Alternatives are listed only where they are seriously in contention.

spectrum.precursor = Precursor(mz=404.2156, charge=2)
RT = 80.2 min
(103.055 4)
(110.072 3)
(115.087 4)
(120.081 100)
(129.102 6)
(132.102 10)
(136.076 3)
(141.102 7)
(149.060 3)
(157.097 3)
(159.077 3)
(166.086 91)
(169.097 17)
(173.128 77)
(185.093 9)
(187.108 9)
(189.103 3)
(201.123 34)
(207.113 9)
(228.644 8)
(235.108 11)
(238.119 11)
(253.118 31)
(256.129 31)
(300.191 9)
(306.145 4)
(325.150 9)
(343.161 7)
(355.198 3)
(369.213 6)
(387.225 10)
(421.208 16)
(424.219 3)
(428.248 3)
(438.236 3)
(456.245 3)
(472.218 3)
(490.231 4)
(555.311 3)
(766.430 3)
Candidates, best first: {"SLVSPASF": "98%"}
PTMs: none; Chemical formula: C37H58N8O12; Calculated mass: 806.4174 Da; Error: -1.0 ppm; Matched intensity: 86%; Backbone bonds with an ion: 5 of 7; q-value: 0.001
Marked peaks:
(103.055 4) <unknown>
(110.072 3) <unknown>
(115.087 4) <unknown>
(120.081 100) <immonium F>
(129.102 6) <unknown>
(132.102 10) <unknown>
(136.076 3) <unknown>
(141.102 7) <int(PA-CO)>
(149.060 3) <unknown>
(157.097 3) <int(SP-CO)>
(159.077 3) <int(AS)>
(166.086 91) <y1+>
(169.097 17) <int(PA)>
(173.128 77) <a2+>
(185.093 9) <int(SP)>
(187.108 9) <int(VS)>
(189.103 3) <unknown>
(201.123 34) <b2+>
(207.113 9) <unknown>
(228.644 8) <unknown>
(235.108 11) <y2-H2O+>
(238.119 11) <int(SPA-H2O)>
(253.118 31) <y2+>
(256.129 31) <int(SPA)>
(300.191 9) <b3+>
(306.145 4) <y3-H2O+>
(325.150 9) <unknown>
(343.161 7) <int(SPAS)>
(355.198 3) <int(VSPA)>
(369.213 6) <b4-H2O+>
(387.225 10) <b4+>
(421.208 16) <y4+>
(424.219 3) <unknown>
(428.248 3) <unknown>
(438.236 3) <unknown>
(456.245 3) <unknown>
(472.218 3) <unknown>
(490.231 4) <y5-H2O+>
(555.311 3) <b6+>
(766.430 3) <unknown>

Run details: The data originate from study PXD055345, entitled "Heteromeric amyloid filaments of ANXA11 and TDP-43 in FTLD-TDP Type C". Sample origin: Homo sapiens. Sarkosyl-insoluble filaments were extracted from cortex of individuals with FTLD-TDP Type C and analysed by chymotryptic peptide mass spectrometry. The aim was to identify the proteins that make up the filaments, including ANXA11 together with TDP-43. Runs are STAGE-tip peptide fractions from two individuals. The sample: material: prefrontal cortex, sarkosyl-insoluble filament extract; clinical group: FTLD-TDP type C; extract: sarkosyl-insoluble, chymotrypsin digest; fraction: 3. The digestion used chymotrypsin. Measured on Q Exactive Plus (HCD).